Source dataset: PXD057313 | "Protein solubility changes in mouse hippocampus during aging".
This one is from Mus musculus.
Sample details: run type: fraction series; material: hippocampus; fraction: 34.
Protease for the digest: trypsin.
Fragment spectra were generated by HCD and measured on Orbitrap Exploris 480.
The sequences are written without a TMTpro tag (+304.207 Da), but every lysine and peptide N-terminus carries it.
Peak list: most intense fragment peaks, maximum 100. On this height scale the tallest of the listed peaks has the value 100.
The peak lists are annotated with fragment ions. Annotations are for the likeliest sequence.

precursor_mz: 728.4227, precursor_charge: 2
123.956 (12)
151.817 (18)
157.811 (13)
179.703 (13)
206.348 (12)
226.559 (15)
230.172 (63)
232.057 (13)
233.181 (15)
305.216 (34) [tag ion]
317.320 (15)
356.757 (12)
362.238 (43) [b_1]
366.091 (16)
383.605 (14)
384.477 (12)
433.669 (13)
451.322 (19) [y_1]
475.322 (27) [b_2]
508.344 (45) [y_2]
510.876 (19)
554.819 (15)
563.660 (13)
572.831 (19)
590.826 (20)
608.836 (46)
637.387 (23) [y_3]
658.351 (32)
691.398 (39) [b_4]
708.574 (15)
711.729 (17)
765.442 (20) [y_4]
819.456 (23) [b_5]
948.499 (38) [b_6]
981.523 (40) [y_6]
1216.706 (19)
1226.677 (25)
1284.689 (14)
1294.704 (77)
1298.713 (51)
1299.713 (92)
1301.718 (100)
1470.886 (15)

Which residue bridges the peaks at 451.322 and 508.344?
The gap is 57.022, which matches glycine (G), residue mass 57.021.

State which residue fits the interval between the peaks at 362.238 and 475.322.
That is a gap of 113.084, so it matches leucine or isoleucine (L/I) (residue mass 113.084).

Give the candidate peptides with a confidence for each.
GISEQEGK
Chance of being right: 0.99

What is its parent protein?
Adenylate cyclase type 8 (Adcy8, P97490), residues 1155 to 1162.